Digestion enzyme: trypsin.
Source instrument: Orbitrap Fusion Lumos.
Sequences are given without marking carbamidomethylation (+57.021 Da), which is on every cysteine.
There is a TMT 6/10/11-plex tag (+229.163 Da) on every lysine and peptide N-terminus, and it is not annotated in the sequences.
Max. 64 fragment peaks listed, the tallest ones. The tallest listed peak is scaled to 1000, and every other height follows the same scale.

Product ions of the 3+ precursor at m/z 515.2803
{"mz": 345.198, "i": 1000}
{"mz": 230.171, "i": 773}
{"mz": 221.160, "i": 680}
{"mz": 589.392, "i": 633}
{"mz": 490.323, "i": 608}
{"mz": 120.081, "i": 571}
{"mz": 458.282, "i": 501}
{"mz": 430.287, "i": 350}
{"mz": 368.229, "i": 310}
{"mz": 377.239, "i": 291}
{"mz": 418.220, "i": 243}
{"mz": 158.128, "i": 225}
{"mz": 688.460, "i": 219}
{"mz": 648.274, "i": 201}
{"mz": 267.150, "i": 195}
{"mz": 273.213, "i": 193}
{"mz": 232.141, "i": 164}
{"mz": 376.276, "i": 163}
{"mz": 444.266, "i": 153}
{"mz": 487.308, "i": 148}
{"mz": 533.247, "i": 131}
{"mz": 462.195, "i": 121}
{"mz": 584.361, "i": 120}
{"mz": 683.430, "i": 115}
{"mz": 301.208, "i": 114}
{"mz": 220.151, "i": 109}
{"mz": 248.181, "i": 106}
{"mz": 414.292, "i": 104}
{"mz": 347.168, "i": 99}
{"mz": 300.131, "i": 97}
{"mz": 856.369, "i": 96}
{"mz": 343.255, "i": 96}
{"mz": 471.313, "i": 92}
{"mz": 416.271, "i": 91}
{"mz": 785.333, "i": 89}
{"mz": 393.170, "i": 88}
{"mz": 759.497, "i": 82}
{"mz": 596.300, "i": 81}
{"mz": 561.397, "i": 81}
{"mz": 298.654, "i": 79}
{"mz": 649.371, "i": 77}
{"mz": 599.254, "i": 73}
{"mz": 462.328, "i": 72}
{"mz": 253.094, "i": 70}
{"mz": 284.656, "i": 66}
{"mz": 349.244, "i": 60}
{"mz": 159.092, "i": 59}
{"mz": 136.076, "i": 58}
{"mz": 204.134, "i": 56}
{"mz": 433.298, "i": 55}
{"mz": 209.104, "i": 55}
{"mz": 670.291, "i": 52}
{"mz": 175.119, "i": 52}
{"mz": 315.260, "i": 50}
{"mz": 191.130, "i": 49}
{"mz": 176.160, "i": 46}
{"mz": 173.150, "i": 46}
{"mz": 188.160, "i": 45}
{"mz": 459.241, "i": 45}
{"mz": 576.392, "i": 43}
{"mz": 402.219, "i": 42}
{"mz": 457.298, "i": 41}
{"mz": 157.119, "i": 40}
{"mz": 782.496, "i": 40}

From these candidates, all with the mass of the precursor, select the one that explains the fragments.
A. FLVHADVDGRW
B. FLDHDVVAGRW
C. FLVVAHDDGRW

Best fit: C
b and y ions matched: 5 for A, 3 for B and 11 for C.

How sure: 99%
Assignments: imm(F) at 120.081 | imm(W) at 159.092 | intact tag at 230.171 | a1 at 349.244 | b1 at 377.239 | y6 2+ at 393.170 | y3 at 418.220 | a2 at 462.328 | b2 at 490.323 | y4 at 533.247 | a3 at 561.397 | b3 at 589.392 | y5 at 648.274 | b4 at 688.460 | b5 at 759.497 | y6 at 785.333 | y7 at 856.369